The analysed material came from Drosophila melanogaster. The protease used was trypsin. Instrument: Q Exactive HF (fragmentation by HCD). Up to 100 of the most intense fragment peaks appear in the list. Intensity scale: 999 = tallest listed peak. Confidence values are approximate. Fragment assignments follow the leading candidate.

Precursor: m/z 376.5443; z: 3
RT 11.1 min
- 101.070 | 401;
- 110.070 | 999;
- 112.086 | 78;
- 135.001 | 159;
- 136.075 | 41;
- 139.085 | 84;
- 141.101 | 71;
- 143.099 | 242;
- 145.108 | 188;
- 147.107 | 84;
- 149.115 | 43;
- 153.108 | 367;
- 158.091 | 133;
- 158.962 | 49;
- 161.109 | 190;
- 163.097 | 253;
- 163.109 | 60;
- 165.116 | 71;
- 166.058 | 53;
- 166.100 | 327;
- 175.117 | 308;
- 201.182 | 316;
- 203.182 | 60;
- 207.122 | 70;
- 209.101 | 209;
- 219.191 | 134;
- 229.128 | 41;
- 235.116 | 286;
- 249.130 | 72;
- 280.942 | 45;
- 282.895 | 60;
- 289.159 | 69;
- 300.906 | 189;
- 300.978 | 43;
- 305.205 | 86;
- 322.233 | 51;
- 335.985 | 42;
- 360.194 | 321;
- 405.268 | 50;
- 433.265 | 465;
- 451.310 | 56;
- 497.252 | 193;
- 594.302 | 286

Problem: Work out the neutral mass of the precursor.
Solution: With 1.00728 as the proton mass, (m/z − 1.00728) × 3 = 1126.611 Da.

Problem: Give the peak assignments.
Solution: {"175.12": "y1 +R", "289.16": "y2 +N", "360.19": "y3 +A", "497.25": "y4 +H", "249.13": "y4++", "594.30": "y5 +P", "433.27": "b1 +[+304.2054]-Q", "158.09": "y1-NH3", "405.27": "a1", "101.07": "Imm-Q", "110.07": "Imm-H", "112.09": "Imm-R-NH3"}

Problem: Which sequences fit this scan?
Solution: [+304.2054]-QTPHANR
Confidence: 99%